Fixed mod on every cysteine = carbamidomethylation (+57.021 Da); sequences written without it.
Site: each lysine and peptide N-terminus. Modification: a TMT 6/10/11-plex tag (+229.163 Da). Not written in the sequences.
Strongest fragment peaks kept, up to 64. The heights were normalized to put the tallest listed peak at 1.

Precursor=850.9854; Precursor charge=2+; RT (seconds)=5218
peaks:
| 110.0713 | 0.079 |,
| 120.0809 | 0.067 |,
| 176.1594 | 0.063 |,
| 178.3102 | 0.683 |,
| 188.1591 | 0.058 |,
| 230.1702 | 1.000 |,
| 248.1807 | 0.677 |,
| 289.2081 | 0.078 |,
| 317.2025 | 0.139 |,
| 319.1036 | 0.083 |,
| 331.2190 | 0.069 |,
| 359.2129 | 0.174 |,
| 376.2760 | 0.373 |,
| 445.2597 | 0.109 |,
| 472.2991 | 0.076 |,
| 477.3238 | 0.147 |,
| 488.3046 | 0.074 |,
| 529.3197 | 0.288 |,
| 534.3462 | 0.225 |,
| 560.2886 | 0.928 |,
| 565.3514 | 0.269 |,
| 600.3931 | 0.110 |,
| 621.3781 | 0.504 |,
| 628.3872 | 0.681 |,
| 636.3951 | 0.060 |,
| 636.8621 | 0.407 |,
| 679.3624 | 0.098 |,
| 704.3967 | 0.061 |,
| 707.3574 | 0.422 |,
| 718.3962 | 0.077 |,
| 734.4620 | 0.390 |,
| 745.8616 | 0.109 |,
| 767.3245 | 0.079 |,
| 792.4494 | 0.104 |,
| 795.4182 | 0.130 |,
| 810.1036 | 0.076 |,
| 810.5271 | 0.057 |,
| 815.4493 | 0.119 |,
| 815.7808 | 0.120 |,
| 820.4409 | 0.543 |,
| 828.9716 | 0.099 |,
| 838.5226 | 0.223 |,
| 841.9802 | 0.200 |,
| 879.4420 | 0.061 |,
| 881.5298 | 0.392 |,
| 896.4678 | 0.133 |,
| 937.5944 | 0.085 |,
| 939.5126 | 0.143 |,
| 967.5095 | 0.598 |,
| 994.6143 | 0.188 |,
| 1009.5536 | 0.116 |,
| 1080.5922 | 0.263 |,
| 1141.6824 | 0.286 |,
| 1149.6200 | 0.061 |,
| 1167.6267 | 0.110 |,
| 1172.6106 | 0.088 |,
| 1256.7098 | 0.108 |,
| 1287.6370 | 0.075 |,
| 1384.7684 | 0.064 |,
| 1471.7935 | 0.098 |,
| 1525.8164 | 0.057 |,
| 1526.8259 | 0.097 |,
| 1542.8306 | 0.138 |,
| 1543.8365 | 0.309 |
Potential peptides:
#1 SQDFLFISGTK (confidence 99%)
Mods: only the fixed ones; Formula: C73[13C]8H127N15[15N]2O22; Monoisotopic mass: 1699.9551 Da; Precursor mass error: +0.7 ppm; Explained intensity: 55%; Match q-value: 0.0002; Neutral mass: 1699.956 Da
Identified fragments: immonium F at 120.0809; whole tag at 230.1702; a(1) at 289.2081; b(1) at 317.2025; y(1) at 376.2760; b(2) at 445.2597; y(2) at 477.3238; y(3) at 534.3462; b(3) at 560.2886; y(4) at 621.3781; a(4) at 679.3624; b(4) at 707.3574; y(5) at 734.4620; a(5) at 792.4494; b(5) at 820.4409; precursor-H2O^2 at 841.9802; y(6) at 881.5298; a(6) at 939.5126; b(6) at 967.5095; y(7) at 994.6143; b(7) at 1080.5922; y(8) at 1141.6824; b(8)-H2O at 1149.6200; b(8) at 1167.6267; y(9) at 1256.7098; y(10) at 1384.7684

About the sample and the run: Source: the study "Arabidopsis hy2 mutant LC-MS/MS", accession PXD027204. Origin (species): Arabidopsis thaliana. Peptides were generated by digestion with trypsin. The fragmentation method was HCD, and the measurements were made on Orbitrap Fusion Lumos.